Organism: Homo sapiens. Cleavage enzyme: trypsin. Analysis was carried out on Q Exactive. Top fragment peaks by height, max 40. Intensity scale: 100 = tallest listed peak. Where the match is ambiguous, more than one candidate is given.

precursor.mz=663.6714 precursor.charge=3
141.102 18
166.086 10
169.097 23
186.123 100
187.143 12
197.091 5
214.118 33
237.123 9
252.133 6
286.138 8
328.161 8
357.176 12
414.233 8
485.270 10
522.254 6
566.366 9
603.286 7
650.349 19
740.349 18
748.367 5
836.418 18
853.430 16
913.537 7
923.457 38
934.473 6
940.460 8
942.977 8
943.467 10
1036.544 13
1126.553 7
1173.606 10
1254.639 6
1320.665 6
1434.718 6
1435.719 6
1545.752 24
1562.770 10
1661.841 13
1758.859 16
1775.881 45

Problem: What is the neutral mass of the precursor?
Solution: 1987.992 Da, obtained as 3 × (m/z − 1.00728).

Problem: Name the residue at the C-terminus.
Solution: Phenylalanine [F].

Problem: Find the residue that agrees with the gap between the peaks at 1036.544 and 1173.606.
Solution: That is a gap of 137.062, so it matches histidine (H) (residue mass 137.059).

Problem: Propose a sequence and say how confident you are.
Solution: NVNVQNFHISWKDGLAF (prob. 0.99)

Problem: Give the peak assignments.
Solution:
166.086 → y1
237.123 → y2
522.254 → y5
650.349 → y6
923.457 → y8
1036.544 → y9
1173.606 → y10
1320.665 → y11
1434.718 → y12
1562.770 → y13
1661.841 → y14
1775.881 → y15
214.118 → b2
328.161 → b3
1545.752 → y13-NH3
1758.859 → y15-NH3
197.091 → b2-NH3
186.123 → a2
286.138 → internal DGL
357.176 → internal DGLA
414.233 → internal KDGL
1435.719 → y12 iso1

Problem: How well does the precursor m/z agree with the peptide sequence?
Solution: +1.0 ppm, based on a calculated m/z of 663.6708.

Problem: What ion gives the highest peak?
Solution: m/z 186.123: a2, the first 2 residues (NV), charge 1+, minus CO.

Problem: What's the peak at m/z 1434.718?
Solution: The ion y12 gives the peak at m/z 1434.718; it corresponds to the last 12 residues (NFHISWKDGLAF), charge 1+.